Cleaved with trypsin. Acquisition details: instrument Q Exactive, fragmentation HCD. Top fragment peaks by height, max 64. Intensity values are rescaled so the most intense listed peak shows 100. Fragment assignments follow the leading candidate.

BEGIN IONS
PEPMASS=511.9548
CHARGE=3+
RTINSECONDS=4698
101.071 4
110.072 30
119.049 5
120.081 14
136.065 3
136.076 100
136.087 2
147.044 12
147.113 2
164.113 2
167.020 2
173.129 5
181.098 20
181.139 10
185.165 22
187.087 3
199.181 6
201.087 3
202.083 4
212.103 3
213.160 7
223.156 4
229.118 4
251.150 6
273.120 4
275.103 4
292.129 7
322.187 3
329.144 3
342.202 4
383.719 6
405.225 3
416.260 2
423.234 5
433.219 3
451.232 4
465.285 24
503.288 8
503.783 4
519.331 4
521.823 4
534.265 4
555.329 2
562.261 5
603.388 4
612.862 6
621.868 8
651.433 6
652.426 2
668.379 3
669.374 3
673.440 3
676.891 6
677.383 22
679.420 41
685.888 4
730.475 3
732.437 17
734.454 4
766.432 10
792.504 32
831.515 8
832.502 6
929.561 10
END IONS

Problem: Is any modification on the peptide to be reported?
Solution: Yep: a heavy SILAC label on R13.

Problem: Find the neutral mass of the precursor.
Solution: Multiplying (m/z − 1.00728) by 3 gives a neutral mass of 1532.843 Da.

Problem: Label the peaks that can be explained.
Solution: 181.139: y1, 679.420: y6, 792.504: y7, 929.561: y8, 465.285: y8 2+, 521.823: y9 2+, 621.868: y11 2+, 292.129: b2, 164.113: y1-NH3, 612.862: y11-H2O 2+, 676.891: y12-H2O 2+, 677.383: y12-NH3 2+, 275.103: b2-NH3, 201.087: int EA, 223.156: int LH-CO, 251.150: int LH, 273.120: int GSQ, 322.187: int ALH, 329.144: int QEA, 451.232: int EALH, 101.071: Imm-Q, 110.072: Imm-H, 136.076: Imm-Y

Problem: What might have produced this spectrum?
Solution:
- YQEALHLGSQLLR[+6.0201] (confidence 0.99)

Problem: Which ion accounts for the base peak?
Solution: The ion Imm-Y accounts for m/z 136.076: the immonium ion of tyrosine.

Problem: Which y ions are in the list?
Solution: y1, y6, y7, y8, y9 and y11.